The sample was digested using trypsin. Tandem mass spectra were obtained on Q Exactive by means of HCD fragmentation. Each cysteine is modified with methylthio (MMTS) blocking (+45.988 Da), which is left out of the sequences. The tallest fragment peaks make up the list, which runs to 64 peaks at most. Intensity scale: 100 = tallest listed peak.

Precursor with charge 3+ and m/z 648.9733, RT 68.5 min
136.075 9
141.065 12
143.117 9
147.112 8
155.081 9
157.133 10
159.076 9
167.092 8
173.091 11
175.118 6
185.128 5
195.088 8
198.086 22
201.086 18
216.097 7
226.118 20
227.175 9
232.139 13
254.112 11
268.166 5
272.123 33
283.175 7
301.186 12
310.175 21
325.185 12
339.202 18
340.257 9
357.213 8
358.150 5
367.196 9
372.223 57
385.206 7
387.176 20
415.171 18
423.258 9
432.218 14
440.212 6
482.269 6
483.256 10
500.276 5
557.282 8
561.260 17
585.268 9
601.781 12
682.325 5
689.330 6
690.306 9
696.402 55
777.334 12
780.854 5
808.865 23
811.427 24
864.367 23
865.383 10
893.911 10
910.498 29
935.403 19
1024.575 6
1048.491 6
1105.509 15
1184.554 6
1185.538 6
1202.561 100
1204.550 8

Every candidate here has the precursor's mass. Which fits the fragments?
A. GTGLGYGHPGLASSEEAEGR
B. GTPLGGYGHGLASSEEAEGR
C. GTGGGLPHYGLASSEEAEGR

Selected: A, GTGLGYGHPGLASSEEAEGR. b and y ions matched in the spectrum: 16 for A, 13 for B and 13 for C.

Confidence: 99%
Explained peaks:
- 175.118: y1+
- 232.139: y2+
- 432.218: y4+
- 561.260: y5+
- 690.306: y6+
- 777.334: y7+
- 864.367: y8+
- 935.403: y9+
- 1048.491: y10+
- 1105.509: y11+
- 1202.561: y12+
- 601.781: y12++
- 808.865: y16++
- 893.911: y18++
- 159.076: b2+
- 216.097: b3+
- 1184.554: y12-H2O+
- 1185.538: y12-NH3+
- 141.065: b2-H2O+
- 198.086: b3-H2O+
- 440.212: b10-H2O++
- 268.166: PGL internal
- 339.202: PGLA internal
- 358.150: YGH internal
- 415.171: GYGH internal
- 136.075: imm. Y